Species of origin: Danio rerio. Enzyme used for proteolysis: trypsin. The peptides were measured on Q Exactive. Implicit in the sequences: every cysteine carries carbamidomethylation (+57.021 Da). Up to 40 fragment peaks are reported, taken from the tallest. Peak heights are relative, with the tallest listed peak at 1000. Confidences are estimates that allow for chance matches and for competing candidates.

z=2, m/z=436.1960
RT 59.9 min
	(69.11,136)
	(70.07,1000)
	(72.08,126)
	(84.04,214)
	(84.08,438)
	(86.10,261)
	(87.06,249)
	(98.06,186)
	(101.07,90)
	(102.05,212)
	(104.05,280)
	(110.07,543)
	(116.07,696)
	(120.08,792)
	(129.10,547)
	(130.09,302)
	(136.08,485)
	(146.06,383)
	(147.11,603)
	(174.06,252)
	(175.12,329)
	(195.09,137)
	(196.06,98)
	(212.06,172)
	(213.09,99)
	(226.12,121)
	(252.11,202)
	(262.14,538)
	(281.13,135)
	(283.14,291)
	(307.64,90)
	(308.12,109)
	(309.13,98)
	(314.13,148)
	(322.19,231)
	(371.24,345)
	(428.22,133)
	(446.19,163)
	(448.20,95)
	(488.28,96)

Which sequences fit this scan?
  FYHGHNP	high

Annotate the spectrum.
- y1 +P, 116.07
- y5 2+, 281.13
- b3 +FYH, 448.20
- y1-H2O, 98.06
- y2-NH3, 213.09
- a2, 283.14
- internal-GHN, 309.13
- internal-HGHN, 446.19
- P immonium, 70.07
- N immonium, 87.06
- H immonium, 110.07
- F immonium, 120.08
- Y immonium, 136.08

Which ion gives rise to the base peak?
Ion: P immonium. m/z: 70.07. Corresponds to the immonium ion of proline.

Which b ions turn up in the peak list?
b3.